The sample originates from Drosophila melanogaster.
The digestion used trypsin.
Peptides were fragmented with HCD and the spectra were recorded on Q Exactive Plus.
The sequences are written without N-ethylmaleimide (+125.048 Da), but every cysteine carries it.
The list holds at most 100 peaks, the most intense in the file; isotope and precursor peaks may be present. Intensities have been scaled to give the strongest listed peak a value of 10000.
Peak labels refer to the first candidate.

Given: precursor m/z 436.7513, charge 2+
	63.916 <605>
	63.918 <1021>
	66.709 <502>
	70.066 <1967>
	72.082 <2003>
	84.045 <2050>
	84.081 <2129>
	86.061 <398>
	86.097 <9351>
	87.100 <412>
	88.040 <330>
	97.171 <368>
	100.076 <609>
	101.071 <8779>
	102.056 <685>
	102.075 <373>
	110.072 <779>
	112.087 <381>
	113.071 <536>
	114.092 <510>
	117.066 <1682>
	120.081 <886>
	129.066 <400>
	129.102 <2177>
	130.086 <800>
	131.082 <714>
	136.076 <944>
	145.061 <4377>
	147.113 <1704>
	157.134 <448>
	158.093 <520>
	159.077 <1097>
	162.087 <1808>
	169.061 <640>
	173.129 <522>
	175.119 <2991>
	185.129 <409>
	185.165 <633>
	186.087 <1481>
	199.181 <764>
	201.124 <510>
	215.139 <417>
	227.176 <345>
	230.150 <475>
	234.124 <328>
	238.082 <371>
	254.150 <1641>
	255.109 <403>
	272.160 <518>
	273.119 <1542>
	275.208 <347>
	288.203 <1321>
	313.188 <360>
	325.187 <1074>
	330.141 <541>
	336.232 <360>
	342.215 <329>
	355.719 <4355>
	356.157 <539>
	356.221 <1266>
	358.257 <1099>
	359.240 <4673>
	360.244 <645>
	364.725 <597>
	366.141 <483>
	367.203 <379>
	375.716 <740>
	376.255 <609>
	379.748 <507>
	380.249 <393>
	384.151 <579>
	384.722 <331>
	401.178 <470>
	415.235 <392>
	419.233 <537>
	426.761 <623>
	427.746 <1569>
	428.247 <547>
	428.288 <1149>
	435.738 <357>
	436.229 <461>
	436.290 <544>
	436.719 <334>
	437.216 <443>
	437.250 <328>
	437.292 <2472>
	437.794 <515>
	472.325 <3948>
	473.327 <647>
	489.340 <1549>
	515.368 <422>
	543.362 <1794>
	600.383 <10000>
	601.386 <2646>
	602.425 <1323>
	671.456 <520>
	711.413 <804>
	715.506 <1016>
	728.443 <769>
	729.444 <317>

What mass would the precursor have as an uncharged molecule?
M = (m/z − 1.00728) × 2 = 871.488 Da.

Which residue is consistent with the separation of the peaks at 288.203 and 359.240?
Observed difference: 71.037. Matching residue: alanine (A). Residue mass: 71.037.

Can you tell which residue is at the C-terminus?
Arginine, i.e. R.

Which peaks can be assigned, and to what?
- 175.119: y1 +R
- 288.203: y2 +I
- 359.240: y3 +A
- 472.325: y4 +I
- 543.362: y5 +A
- 600.383: y6 +G
- 728.443: y7 +Q
- 364.725: y7++
- 145.061: b2 +SG
- 273.119: b3 +Q
- 330.141: b4 +G
- 401.178: b5 +A
- 158.093: y1-NH3
- 342.215: y3-NH3
- 711.413: y7-NH3
- 384.722: y8-NH3++
- 255.109: b3-H2O
- 384.151: b5-NH3
- 117.066: a2
- 427.746: precursor-H2O++
- 129.066: int. GA
- 157.134: int. AI-CO
- 185.129: int. AI
- 186.087: int. GQ
- 313.188: int. GAIA
- 84.045: imm(Q-NH3)
- 86.097: imm(L/I)
- 101.071: imm(Q)
- 112.087: imm(R-NH3)
- 87.100: imm(L/I) M+1
- 102.075: imm(Q) M+1
- 360.244: y3 M+1
- 428.247: precursor-H2O++ M+1
- 473.327: y4 M+1
- 601.386: y6 M+1
- 729.444: y7 M+1

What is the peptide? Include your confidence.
{"SGQGAIAIR": 0.99}

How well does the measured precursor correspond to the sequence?
Theoretical m/z 436.7511; mass error +0.6 ppm.

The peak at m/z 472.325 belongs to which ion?
At m/z 472.325 the ion is y4, which denotes the last 4 residues (IAIR), charge 1+.